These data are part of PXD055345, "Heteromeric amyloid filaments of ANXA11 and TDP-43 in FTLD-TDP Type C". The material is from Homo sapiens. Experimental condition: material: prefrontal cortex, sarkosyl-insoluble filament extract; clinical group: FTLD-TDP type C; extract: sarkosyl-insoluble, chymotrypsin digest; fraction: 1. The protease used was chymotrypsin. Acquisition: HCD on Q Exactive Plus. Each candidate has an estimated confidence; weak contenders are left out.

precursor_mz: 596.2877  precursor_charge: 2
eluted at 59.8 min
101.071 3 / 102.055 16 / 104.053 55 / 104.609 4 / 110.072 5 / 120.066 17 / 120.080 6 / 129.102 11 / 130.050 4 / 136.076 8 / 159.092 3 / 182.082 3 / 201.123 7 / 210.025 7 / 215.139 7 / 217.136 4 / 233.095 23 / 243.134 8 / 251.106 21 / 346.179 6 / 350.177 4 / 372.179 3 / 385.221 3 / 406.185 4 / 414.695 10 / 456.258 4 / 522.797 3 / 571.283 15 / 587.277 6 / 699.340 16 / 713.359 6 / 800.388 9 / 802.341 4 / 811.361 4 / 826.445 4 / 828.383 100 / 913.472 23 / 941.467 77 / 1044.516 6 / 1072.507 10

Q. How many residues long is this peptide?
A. Length: 10 residues.

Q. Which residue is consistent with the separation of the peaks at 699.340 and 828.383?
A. The two peaks differ by 129.043; this matches glutamate (E), residue mass 129.043.

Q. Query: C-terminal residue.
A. Threonine, T.

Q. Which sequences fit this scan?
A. DLRADQELMT
Confidence: 99%
Also possible: -

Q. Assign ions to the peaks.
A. imm Q 101.071 | y1-H2O 102.055 | imm M 104.053 | y1 120.066 | a2 201.123 | internal-EL-CO 215.139 | y2-H2O 233.095 | internal-EL 243.134 | y2 251.106 | y3-H2O 346.179 | b6^2 350.177 | b3 385.221 | b7-NH3^2 406.185 | b7^2 414.695 | b4 456.258 | b5 571.283 | p-H2O^2 587.277 | b6 699.340 | a7 800.388 | b7-NH3 811.361 | b7 828.383 | a8 913.472 | b8 941.467 | a9 1044.516 | b9 1072.507

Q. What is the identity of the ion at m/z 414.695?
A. The ion at m/z 414.695 is b7^2, corresponding to the first 7 residues (DLRADQE), charge 2+.